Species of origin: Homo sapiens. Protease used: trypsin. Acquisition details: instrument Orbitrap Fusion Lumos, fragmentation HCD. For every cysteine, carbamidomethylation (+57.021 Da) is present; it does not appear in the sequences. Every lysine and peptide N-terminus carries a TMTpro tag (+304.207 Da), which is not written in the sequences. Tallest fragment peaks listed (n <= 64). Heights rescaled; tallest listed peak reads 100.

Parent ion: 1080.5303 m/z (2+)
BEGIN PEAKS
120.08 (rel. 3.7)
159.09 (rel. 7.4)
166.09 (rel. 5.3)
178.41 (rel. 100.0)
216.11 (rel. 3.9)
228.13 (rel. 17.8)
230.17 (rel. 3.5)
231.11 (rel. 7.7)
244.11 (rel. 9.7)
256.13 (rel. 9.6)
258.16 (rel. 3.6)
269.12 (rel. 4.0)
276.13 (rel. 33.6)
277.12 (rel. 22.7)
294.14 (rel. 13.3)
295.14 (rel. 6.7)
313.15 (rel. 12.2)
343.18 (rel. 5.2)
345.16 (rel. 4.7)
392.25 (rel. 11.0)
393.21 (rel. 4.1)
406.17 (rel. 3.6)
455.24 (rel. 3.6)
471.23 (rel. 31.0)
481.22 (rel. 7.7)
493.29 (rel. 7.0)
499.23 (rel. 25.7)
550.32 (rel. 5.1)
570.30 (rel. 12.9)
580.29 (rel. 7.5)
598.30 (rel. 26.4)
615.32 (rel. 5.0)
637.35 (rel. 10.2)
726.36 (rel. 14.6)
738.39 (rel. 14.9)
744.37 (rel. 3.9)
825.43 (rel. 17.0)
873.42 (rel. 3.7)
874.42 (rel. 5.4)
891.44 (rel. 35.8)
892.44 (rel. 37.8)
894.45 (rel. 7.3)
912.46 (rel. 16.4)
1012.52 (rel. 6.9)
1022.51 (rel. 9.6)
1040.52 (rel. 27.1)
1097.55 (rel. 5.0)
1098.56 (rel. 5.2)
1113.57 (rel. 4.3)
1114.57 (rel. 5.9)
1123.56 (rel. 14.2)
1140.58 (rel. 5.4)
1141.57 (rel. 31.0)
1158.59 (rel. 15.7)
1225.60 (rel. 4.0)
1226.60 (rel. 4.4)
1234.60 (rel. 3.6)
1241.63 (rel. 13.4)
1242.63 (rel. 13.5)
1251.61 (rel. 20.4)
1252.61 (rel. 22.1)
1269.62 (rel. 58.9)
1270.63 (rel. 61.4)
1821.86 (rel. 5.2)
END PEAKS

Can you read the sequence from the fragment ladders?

From precursor m/z 1080.5303 and charge 2+, the neutral mass comes to 2159.046 Da.

With water plus a proton (19.018) as the starting point, the y ladder from the C-terminus reads:
y1 166.09: +147.07 = F
y2 294.14: +128.05 = Q
y3 393.21: +99.07 = V
y? 891.44: +498.23 = an open gap
MH+ minus the last y ion: 1268.61 = an open gap

b ladder, read from the N-terminal end, beginning with a proton (1.007):
b1 392.25: +391.24 = S with the terminal +304.21
b2 493.29: +101.04 = T
b3 550.32: +57.03 = G
b4 637.35: +87.03 = S
b5 738.39: +101.04 = T
b6 825.43: +87.04 = S
b7 912.46: +87.03 = S
b8 1040.52: +128.06 = Q
b9 1141.57: +101.05 = T
b10 1269.62: +128.05 = Q

Combined: STGSTSSQTQ<498.23>VQF. These steps give only the mass of each gap.

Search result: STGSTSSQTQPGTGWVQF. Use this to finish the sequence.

498.23: PGTGW, 498.223 by calculation
Calculated mass 2159.046 Da; observed 2159.046 Da.

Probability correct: 99%
Ions assigned: imm F 120.08, imm W 159.09, y1 166.09, int(GW-CO) 216.11, int(VQ) 228.13, int(GW) 244.11, int(PGT) 256.13, y2-H2O 276.13, y2-NH3 277.12, y2 294.14, int(PGTG) 313.15, int(GWV) 343.18, int(TGW) 345.16, b1 392.25, y3 393.21, int(GWVQ) 471.23, b2 493.29, int(PGTGW) 499.23, b3 550.32, int(PGTGWV) 598.30, b4 637.35, b5 738.39, b6 825.43, y8-H2O 873.42, y8 891.44, y8 M+1 892.44, b7-H2O 894.45, b7 912.46, a8 1012.52, b8-H2O 1022.51, b8 1040.52, a9 1113.57, a9 M+1 1114.57, b9-H2O 1123.56, b9 1141.57, a10 1241.63, a10 M+1 1242.63, b10-H2O 1251.61, b10-H2O M+1 1252.61, b10 1269.62, b10 M+1 1270.63